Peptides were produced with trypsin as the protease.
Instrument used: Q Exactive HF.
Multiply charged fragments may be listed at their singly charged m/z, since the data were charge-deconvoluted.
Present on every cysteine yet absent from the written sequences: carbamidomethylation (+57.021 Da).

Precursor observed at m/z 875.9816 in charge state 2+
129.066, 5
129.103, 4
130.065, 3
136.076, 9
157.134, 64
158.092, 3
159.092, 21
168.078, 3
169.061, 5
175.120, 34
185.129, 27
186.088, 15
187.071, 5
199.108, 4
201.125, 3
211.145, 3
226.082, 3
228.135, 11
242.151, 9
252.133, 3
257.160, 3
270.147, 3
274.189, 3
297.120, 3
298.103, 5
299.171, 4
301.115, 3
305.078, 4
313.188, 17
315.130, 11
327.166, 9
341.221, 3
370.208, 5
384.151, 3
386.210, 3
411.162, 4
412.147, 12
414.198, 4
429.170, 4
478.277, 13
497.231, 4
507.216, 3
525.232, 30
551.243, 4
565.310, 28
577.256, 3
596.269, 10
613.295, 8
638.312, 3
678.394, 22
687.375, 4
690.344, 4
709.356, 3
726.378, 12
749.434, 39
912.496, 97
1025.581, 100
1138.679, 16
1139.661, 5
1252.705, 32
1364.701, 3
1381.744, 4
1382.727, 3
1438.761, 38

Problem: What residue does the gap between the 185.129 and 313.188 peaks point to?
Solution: Observed difference: 128.059. Matching residue: glutamine (Q). Residue mass: 128.059.

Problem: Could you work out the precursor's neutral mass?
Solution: 1749.949 Da, where the mass equals 2 times (m/z − 1.00728).

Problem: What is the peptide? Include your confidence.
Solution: AIQGENIIYALSGFVR [confident]

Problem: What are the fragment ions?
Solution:
- immonium Y, 136.076
- a2, 157.134
- y1-NH3, 158.092
- internal GE-H2O, 169.061
- y1, 175.120
- b2, 185.129
- internal QG, 186.088
- internal GE, 187.071
- internal LS, 201.125
- internal NI, 228.135
- internal IQ, 242.151
- y2-NH3, 257.160
- y2, 274.189
- internal QGE-H2O, 297.120
- internal IQG, 299.171
- internal GEN, 301.115
- b3, 313.188
- internal QGE, 315.130
- internal NII, 341.221
- b4, 370.208
- internal GENI, 414.198
- y4, 478.277
- y5, 565.310
- b6-NH3, 596.269
- b6, 613.295
- y6, 678.394
- b7-NH3, 709.356
- b7, 726.378
- y7, 749.434
- y8, 912.496
- y9, 1025.581
- y11, 1252.705
- y12, 1381.744
- y13, 1438.761

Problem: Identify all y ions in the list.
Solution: y1, y2, y4, y5, y6, y7, y8, y9, y11, y12 and y13.

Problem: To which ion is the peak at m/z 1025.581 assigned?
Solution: The peak at m/z 1025.581 belongs to y9, i.e. the last 9 residues (IYALSGFVR), charge 1+.

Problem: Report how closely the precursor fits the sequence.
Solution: Referenced to the computed m/z of 875.9780, the error is +4.2 ppm.

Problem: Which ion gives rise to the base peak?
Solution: mz=1025.581; ion=y9; description=the last 9 residues (IYALSGFVR), charge 1+